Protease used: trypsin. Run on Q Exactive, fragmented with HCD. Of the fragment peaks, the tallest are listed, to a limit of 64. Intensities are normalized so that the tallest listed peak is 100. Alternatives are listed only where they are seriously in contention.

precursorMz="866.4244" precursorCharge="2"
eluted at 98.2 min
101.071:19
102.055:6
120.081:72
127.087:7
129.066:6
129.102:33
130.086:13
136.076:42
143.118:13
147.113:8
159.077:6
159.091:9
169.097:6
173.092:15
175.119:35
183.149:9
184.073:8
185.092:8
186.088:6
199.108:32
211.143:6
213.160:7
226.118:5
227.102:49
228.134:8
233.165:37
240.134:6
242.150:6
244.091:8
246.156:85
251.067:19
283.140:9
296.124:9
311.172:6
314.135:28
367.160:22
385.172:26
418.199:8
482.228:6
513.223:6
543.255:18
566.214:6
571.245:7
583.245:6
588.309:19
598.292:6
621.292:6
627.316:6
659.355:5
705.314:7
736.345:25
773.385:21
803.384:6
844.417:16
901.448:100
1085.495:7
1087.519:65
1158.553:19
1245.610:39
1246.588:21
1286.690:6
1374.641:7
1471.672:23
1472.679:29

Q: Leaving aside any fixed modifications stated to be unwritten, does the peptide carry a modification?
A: No modification to report.

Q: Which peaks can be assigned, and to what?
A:
  175.119 y1+
  246.156 y2+
  418.199 y4+
  588.309 y6+
  659.355 y7+
  773.385 y8+
  844.417 y9+
  901.448 y10+
  1087.519 y11+
  1158.553 y12+
  1245.610 y13+
  1374.641 y14+
  1471.672 y15+
  736.345 y15++
  627.316 b6-H2O+
  233.165 a2+
  101.071 int GA-CO
  129.066 int GA
  159.077 int SA
  183.149 int LP-CO
  186.088 int AN
  199.108 int PE-CO
  211.143 int LP
  227.102 int PE
  228.134 int GLG
  242.150 int AGL
  244.091 int GDA
  296.124 int PES-H2O
  314.135 int PES
  385.172 int PESA
  571.245 int PESAW
  102.055 immonium E
  120.081 immonium F
  159.091 immonium W
  1472.679 y15+ 13C

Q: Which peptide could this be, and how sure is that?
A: {"FLPESAWGANAGLGDAR": "high, 99%"}